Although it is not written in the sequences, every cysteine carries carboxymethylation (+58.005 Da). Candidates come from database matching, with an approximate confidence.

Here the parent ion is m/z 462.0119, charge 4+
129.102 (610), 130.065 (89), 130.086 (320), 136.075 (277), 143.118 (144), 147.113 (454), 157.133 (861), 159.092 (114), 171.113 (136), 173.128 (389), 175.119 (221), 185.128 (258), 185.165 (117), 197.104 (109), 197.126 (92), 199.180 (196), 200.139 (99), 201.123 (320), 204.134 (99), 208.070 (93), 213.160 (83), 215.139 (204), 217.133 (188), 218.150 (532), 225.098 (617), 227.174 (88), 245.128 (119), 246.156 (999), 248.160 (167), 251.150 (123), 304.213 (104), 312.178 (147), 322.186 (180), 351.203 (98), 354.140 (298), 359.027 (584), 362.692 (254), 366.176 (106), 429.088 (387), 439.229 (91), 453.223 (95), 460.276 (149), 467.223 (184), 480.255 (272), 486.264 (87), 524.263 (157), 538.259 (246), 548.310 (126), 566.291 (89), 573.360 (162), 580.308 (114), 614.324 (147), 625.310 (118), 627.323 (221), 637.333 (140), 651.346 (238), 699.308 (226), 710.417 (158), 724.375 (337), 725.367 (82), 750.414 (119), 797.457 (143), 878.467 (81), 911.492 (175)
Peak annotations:
157.133: a2
129.102: y1-18
218.150: y2
147.113: y1
201.123: y2-17
130.086: y1-17
354.140: internal SHE
185.128: b2
538.259: b5
651.346: b6
467.223: internal LSHE
911.492: y8
573.360: y5
710.417: y6
460.276: y4
797.457: y7
548.310: y10(2+)
750.414: b7
200.139: y2-18
Best match: ALSHEIVALNSHLLEAK - 99%
Modified residues: none
Calculated mass: 1844.0156 Da
Bond coverage: 11 of 16
Protein match: Brain enriched guanylate kinase associated (BEGAIN, A0A2R8MJT9)
Residues the ladder does not order: A1-L2, S3-E5, A8-L9, L14-E15

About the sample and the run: Species in the dataset: Callithrix jacchus and Mus musculus. Experimental condition: health: normal; time: adult; extract: postsynaptic density fraction. Digestion of the proteins employed trypsin. The fragmentation method was HCD, and the measurements were made on Q Exactive HF-X.